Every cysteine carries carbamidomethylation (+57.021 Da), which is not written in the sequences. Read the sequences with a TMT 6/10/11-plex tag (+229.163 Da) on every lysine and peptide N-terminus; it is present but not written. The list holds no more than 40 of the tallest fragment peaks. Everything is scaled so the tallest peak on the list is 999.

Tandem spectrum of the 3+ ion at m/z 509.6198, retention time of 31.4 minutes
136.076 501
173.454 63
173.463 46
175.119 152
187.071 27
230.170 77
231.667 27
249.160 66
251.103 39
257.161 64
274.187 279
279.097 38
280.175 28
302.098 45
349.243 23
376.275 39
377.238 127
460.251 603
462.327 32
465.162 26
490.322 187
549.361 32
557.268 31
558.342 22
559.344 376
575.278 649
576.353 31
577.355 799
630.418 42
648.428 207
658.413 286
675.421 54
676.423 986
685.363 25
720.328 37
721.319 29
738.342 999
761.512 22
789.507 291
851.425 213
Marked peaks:
y6: 738.342
b4: 676.423
b3: 577.355
y5: 575.278
y4: 460.251
immonium Y: 136.076
b3-H2O: 559.344
b5: 789.507
b4-H2O: 658.413
y2: 274.187
y7: 851.425
a4: 648.428
b2: 490.322
y1: 175.119
b1: 377.238
tag ion: 230.170
y2-NH3: 257.161
int(DGE): 302.098
int(YD-CO): 251.103
int(YD): 279.097
y6-H2O: 720.328
a3: 549.361
a2: 462.327
y5-H2O: 557.268
y6-NH3: 721.319
int(GE): 187.071
int(YDGE): 465.162
a1: 349.243
a5: 761.512
Rank 1: FISVIYDGEVR
Reliability: 99%
Lower-ranked matches: none
Modified residues: only the fixed ones; Elemental formula: C68[13C]4H112N15[15N]O20; Bond coverage: 9 of 10; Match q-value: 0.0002; Neutral mass: 1525.838 Da

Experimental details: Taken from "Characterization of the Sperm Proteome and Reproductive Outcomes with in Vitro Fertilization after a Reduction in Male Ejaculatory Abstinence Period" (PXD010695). organism=Homo sapiens. The sample: material: sperm from semen; clinical group: normal. Proteolysis: trypsin. MS/MS on Orbitrap Fusion, fragmentation by HCD.